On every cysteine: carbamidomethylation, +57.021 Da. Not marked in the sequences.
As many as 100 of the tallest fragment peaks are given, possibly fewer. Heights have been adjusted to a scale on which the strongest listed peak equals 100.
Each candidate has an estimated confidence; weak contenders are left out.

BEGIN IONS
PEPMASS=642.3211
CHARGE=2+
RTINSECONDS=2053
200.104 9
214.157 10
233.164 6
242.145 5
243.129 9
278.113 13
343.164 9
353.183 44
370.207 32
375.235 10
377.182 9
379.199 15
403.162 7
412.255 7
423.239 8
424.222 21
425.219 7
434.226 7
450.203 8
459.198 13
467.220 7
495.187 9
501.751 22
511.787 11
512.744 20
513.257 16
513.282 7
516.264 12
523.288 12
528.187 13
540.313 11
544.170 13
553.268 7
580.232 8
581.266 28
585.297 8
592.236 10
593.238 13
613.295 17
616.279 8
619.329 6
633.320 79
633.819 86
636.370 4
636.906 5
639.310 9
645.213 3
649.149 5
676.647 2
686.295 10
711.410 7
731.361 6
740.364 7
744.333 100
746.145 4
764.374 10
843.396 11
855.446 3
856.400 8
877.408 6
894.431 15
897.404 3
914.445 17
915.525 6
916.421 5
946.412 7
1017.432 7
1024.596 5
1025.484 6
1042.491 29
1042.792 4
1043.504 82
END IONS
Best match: QIQAVYNYER
Match probability: 99%
Formula: C57H86N16O18; Mass error: -2.3 ppm; Cleavages seen: 6 of 9; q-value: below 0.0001; Protein: RND efflux system, outer membrane lipoprotein, NodT family (Fjoh_4409, A5FBL1); Position in protein: 378-387; Taxon: Flavobacterium johnsoniae; Residues whose order the peaks leave open: Q1-I2, Y8-R10
Annotated peaks: 200.10 int. QA, 214.16 a2+, 278.11 int. YN, 353.18 b3-NH3+, 370.21 b3+, 377.18 int. VYN, 412.26 int. IQAV, 424.22 b4-NH3+, 467.22 y3+, 512.74 y8-H2O++, 523.29 b5-NH3+, 540.31 b5+, 581.27 y4+, 633.32 parent-H2O++, 633.82 parent-H2O++ M+1, 744.33 y5+, 843.40 y6+, 897.40 y7-NH3+, 1042.49 y8+

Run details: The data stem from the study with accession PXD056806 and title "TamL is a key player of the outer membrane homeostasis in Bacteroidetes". Sample from Flavobacterium johnsoniae. The sample: medium: CYE medium. The digestion used trypsin. The spectra were recorded on timsTOF Pro.